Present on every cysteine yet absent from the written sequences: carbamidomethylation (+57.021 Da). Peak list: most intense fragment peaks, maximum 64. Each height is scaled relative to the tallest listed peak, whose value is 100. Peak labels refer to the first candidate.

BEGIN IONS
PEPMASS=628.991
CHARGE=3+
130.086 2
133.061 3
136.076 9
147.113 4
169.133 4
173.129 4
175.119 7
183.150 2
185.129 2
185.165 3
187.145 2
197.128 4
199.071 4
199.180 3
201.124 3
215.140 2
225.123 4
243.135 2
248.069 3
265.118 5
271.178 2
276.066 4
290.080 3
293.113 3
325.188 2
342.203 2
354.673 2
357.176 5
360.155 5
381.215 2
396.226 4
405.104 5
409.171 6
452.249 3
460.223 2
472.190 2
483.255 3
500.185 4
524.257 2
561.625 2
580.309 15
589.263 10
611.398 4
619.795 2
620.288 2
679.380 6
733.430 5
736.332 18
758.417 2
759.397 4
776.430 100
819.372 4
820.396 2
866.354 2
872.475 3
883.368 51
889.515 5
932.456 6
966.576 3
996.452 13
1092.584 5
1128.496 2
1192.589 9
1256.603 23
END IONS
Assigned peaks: 147.113 = y1 +K, 381.215 = y3 +SF, 452.249 = y4 +A, 580.309 = y6 +GA, 679.380 = y7 +V, 776.430 = y8 +P, 889.515 = y9 +L, 185.129 = b2 +LA, 460.223 = b4 +M(+15.99)Q, 589.263 = b5 +E, 736.332 = b6 +F, 883.368 = b7 +M(+15.99), 996.452 = b8 +I, 130.086 = y1-NH3, 758.417 = y8-H2O, 759.397 = y8-NH3, 396.226 = b4-CH4SO, 819.372 = b7-CH4SO, 932.456 = b8-CH4SO, 169.133 = int(PV-CO), 197.128 = int(PV), 325.188 = int(PVGA), 483.255 = int(PVGAAS)
Suggested sequence: LAM(+15.99)QEFM(+15.99)ILPVGAASFK (confidence 99%)
Elemental formula: C86H137N19O24S2; Calculated mass: 1883.9525 Da; Backbone bonds with an ion: 12 of 16; Precursor neutral mass: 1883.951 Da; Stretches of unproven order: L1-A2, M3-Q4, G12-A13, S15-F16

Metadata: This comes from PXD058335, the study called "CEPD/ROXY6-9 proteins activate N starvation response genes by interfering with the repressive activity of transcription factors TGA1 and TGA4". The sample was taken from Arabidopsis thaliana. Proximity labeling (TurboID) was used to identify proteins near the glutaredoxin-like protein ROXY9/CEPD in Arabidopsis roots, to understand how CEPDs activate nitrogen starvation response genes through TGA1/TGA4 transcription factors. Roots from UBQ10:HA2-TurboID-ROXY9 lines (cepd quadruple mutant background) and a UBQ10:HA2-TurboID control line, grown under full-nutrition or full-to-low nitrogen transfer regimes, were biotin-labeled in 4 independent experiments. The sample: strain: Col-0; material: root; treatment: biotin 150 µM, 1 h; extract: streptavidin pull-down of biotinylated proteins. Proteins were digested with trypsin. The spectra were recorded on Q Exactive HF. Processing: isotope clusters collapsed and converted to charge 1; other peaks left as measured.